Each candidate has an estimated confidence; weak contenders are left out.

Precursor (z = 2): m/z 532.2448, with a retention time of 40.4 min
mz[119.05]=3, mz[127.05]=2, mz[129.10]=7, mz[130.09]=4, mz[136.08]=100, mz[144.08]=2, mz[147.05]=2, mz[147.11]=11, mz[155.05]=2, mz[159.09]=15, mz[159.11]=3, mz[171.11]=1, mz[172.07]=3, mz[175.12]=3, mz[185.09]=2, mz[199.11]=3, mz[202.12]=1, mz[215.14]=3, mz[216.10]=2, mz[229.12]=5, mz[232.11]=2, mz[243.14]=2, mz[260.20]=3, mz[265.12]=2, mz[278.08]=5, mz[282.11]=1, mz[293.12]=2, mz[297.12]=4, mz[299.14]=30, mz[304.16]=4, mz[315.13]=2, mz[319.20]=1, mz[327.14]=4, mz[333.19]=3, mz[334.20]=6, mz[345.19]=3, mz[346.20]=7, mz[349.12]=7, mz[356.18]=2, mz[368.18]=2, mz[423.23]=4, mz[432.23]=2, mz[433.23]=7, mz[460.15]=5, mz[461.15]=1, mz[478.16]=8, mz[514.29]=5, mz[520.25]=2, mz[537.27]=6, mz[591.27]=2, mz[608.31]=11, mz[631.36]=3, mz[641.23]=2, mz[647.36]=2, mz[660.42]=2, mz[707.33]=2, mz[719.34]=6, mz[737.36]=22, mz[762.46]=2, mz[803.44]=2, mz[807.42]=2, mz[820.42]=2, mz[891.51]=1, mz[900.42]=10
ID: YYEANM[+31.9898]IK
Probability: 90%
Mods: dioxidation on M6; Chemical formula: C47H70N10O16S; Theoretical neutral mass: 1062.4692 Da; Precursor error: +5.5 ppm; Intensity explained: 66%; Backbone bonds with an ion: 7 of 7; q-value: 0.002; Neutral mass: 1062.475 Da; Stretches of unproven order: none
Interpreted peaks: 147.11: y1 +K; 260.20: y2 +I; 423.23: y3 +M[+31.9898]; 537.27: y4 +N; 608.31: y5 +A; 737.36: y6 +E; 900.42: y7 +Y; 327.14: b2 +YY; 129.10: y1-H2O; 130.09: y1-NH3; 520.25: y4-NH3; 719.34: y6-H2O; 299.14: a2; 265.12: internal YE-CO; 278.08: internal NM[+31.9898]; 293.12: internal YE; 297.12: internal EAN-H2O; 315.13: internal EAN; 349.12: internal ANM[+31.9898]; 478.16: internal EANM[+31.9898]; 136.08: Y immonium

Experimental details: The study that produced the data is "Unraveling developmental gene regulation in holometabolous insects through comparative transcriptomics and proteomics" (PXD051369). Sampled organism(s): Bombyx mori. The sample: material: whole animal; time: egg, freshly laid (white); stage: egg. The sample was digested using trypsin. MS/MS on Orbitrap Exploris 480, fragmentation by HCD.